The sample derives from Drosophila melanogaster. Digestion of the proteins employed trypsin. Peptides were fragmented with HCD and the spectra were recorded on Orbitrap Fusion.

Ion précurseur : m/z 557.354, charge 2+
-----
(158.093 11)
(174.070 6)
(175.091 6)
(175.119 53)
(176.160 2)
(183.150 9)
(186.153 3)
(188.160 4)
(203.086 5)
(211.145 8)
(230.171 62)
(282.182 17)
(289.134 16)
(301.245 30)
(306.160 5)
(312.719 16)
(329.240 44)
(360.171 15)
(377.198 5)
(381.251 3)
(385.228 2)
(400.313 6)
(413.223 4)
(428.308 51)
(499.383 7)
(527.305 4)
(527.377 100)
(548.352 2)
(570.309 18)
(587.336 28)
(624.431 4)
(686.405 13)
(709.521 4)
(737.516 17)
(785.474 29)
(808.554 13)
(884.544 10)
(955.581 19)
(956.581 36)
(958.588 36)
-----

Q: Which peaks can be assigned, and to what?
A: y1+ +R at 175.119, y2+ +M at 306.160, y3+ +A at 377.198, y5+ +PI at 587.336, y6+ +V at 686.405, y7+ +V at 785.474, b1+ +[+229.1629]-V at 329.240, b2+ +V at 428.308, b3+ +V at 527.377, b4+ +P at 624.431, b5+ +I at 737.516, b6+ +A at 808.554, y1-NH3+ at 158.093, y2-NH3+ at 289.134, y3-NH3+ at 360.171, y5-NH3+ at 570.309, a1+ at 301.245, a2+ at 400.313, a3+ at 499.383, a5+ at 709.521, precursor-H2O++ at 548.352, int AM-CO at 175.091, int PI-CO at 183.150, int AM at 203.086, int PI at 211.145, int PIA at 282.182, int VPIA at 381.251, int PIAM at 413.223, intact tag at 230.171

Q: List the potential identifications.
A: [+229.1629]-VVVPIAMR
ID confidence: confident

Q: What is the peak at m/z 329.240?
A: Identity of m/z 329.240: b1+ - the first residue (V), charge 1+.